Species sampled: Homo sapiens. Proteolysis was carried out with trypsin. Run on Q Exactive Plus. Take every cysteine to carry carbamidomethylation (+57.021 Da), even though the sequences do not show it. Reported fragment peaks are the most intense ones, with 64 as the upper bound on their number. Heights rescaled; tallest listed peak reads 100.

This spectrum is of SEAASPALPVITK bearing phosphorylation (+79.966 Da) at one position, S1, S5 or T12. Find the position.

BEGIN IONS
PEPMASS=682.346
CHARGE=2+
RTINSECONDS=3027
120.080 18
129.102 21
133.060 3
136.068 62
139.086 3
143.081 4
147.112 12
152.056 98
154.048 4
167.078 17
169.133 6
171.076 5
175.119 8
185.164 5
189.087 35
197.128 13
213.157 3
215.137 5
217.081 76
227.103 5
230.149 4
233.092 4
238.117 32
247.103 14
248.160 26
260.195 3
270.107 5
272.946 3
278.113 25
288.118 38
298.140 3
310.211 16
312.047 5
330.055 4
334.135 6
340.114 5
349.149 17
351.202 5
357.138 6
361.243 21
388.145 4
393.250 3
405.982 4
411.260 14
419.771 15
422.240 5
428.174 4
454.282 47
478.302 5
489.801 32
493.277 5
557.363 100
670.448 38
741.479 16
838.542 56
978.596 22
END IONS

b2 at 217.081 and b3 at 288.118: consistent with S5, not with S1. Localization to S5 is in line with y5 at 557.363, y6 at 670.448 and y8 at 838.542; localization to T12 is not. The modification resides on S5; written in full, SEAAS[Phospho]PALPVITK.

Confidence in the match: high, 99%
Fragment assignments: 557.363 y5 | 217.081 b2 | 838.542 y8 | 454.282 y9-H3PO4²⁺ | 288.118 b3 | 670.448 y6 | 189.087 a2 | 489.801 y10-H3PO4²⁺ | 248.160 y2 | 978.596 y10-H3PO4 | 129.102 y1-H2O | 361.243 y3 | 310.211 internal LPV | 741.479 y7 | 419.771 y8²⁺ | 411.260 y8-NH3²⁺ | 197.128 internal PV | 147.112 y1 | 169.133 internal PV-CO | 270.107 b3-H2O | 478.302 internal PALPV | 185.164 internal VI-CO | 215.137 internal IT | 230.149 y2-H2O | 428.174 b5-H3PO4 | 143.081 internal AA | 213.157 internal VI